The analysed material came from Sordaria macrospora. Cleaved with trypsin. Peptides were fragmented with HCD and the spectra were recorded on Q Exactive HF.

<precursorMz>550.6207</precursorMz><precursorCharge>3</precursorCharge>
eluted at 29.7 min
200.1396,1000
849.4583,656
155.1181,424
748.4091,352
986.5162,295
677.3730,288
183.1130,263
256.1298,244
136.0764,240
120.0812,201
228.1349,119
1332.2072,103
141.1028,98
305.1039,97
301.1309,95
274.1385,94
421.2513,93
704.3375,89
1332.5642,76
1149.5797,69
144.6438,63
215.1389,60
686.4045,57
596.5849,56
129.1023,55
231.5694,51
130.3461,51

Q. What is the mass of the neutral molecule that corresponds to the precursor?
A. Mass (neutral) 1648.840 Da, computed as (m/z − 1.00728) × 3.

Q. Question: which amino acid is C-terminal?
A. Arginine (R).

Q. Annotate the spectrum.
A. Imm-F (120.0812), Imm-Y (136.0764), a2 (200.1396), b2 (228.1349), internal SSV-18 (256.1298), internal SSV (274.1385), internal YH (301.1309), y3 (421.2513), y6 (677.3730), y7 (748.4091), y8 (849.4583), y9 (986.5162), y10 (1149.5797)

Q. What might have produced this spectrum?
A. NISSVYHTAGAQVFR [firm, 99%]

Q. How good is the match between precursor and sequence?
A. The m/z should be 550.6180 in theory, so the error is +4.9 ppm.